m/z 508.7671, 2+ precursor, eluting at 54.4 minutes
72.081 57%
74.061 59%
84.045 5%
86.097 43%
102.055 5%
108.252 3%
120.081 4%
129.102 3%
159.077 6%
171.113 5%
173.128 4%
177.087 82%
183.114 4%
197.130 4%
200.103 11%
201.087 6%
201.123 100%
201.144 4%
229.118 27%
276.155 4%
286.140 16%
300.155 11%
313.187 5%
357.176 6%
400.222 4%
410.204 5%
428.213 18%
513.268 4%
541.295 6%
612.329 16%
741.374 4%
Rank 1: DLGAALAEVTG
Estimated confidence: 99%
Alternatives: none found
Calculated mass: 1015.5186 Da; Share of listed intensity explained: 94%; Species: Amycolatopsis mediterranei; Measured neutral mass: 1015.520 Da; Order not shown by the fragments: D1-L2, T10-G11
Annotated peaks: 201.123 is a2, 177.087 is y2, 74.061 is imm(T), 72.081 is imm(V), 86.097 is imm(L/I), 229.118 is b2, 428.213 is b5, 286.140 is b3, 612.329 is b7, 200.103 is internal GAA, 300.155 is internal AEV, 159.077 is y2-H2O, 201.087 is internal AE, 541.295 is b6, 357.176 is b4, 313.187 is internal LGAA, 84.045 is imm(E-H2O), 102.055 is imm(E), 410.204 is b5-H2O, 171.113 is internal LG, 741.374 is b8, 276.155 is y3

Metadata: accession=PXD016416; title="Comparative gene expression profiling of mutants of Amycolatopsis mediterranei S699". The sample under study is from Amycolatopsis mediterranei S699. Sample conditions: material: cells. The peptides come from proteins digested with trypsin. Mass spectrometer used: Q Exactive.